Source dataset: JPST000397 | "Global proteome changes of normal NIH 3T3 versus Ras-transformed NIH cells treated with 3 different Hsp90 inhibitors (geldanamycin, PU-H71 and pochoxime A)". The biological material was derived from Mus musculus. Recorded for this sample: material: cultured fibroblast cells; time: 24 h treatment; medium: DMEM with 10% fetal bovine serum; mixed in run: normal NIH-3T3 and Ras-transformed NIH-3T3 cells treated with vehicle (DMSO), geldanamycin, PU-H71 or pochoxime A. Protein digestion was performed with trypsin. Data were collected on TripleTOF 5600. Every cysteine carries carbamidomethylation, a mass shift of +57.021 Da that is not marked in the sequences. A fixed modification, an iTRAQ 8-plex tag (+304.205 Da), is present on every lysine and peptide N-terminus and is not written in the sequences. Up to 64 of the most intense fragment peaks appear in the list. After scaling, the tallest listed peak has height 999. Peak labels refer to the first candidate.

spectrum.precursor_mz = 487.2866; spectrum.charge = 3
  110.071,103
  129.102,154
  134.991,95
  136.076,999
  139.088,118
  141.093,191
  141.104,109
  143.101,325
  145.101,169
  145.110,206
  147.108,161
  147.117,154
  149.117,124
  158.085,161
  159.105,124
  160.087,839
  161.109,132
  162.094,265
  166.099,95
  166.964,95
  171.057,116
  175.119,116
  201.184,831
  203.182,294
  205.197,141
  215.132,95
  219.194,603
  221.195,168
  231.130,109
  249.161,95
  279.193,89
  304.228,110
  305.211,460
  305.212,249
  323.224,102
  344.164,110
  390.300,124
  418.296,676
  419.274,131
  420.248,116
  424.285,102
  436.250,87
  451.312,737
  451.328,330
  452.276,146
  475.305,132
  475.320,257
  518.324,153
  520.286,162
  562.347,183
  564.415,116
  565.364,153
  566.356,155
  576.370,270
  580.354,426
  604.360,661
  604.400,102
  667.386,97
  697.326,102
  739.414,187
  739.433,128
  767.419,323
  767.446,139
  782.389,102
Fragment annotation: 451.312 y1+, 580.354 y2+, 418.296 b1+, 475.320 b2+, 604.360 b3+, 767.419 b4+, 562.347 y2-H2O+, 420.248 y4-NH3++, 390.300 a1+, 576.370 a3+, 136.076 imm Y, 305.211 tag ion
Match: IGEYLEK [fairly high]
Molecular formula: C53[13C]14H110N14[15N]2O19; Precursor error: -11.2 ppm; Bonds covered: 6 of 6; Source protein: Cullin-associated NEDD8-dissociated protein 1 (Cand1, Q6ZQ38); Position in protein: 249-255; Order taken from the database: none